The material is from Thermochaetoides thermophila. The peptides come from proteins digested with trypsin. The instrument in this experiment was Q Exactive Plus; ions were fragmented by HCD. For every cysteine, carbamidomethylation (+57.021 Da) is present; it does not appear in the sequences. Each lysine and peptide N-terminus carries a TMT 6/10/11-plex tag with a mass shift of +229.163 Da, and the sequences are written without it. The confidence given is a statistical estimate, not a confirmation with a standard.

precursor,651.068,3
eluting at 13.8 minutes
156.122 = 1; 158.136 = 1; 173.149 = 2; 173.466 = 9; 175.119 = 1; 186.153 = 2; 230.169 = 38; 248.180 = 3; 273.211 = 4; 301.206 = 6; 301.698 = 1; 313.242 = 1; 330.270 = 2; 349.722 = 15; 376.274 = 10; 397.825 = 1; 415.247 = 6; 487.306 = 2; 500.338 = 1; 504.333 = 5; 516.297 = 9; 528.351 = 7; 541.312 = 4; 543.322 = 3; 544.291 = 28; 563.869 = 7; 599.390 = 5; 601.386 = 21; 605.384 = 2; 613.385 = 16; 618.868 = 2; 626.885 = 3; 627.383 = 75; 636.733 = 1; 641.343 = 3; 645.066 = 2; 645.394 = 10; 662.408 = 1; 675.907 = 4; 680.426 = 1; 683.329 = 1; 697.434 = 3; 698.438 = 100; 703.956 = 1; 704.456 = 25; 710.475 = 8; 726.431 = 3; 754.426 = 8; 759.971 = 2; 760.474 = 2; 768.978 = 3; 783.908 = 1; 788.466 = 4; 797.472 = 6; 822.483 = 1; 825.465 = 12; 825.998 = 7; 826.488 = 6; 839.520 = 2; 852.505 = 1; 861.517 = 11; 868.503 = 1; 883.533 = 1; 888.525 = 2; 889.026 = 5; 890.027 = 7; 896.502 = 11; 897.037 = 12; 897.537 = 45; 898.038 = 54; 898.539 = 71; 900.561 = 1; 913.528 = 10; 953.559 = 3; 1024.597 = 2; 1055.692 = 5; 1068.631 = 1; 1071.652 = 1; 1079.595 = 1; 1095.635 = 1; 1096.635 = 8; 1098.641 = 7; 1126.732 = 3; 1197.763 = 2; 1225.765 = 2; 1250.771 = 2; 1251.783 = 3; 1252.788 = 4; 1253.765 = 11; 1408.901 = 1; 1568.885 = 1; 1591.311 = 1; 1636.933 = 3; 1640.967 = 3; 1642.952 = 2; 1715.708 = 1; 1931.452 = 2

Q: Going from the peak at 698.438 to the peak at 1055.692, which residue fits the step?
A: Peak-to-peak difference 357.254; matches lysine (K) with a TMT 6/10/11-plex tag, residue mass 357.258.

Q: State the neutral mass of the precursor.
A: 1950.182 Da = 3 × (m/z − 1.00728).

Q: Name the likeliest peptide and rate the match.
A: ANEPLAAKPPQK
Estimated confidence: very high, 99%

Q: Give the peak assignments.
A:
230.169: intact tag
273.211: a1
301.206: b1
349.722: y4²⁺
376.274: y1
415.247: b2
487.306: y2-NH3
500.338: int AAK
504.333: y2
516.297: a3
528.351: y5²⁺
544.291: b3
563.869: y6²⁺
599.390: y7²⁺
601.386: y3
618.868: b8-NH3²⁺
627.383: b8²⁺
641.343: b4
645.066: parent-H2O³⁺
645.394: parent-NH3³⁺
675.907: b9²⁺
680.426: y4-H2O
698.438: y4
704.456: y9²⁺
710.475: int PLAAK
726.431: a5
754.426: b5
759.971: y10-H2O²⁺
760.474: y10-H2O²⁺+i
768.978: y10²⁺
788.466: b11²⁺
797.472: a6
825.465: b6
825.998: y11²⁺
868.503: a7
896.502: b7
1055.692: y5
1126.732: y6
1197.763: y7
1225.765: a8
1253.765: b8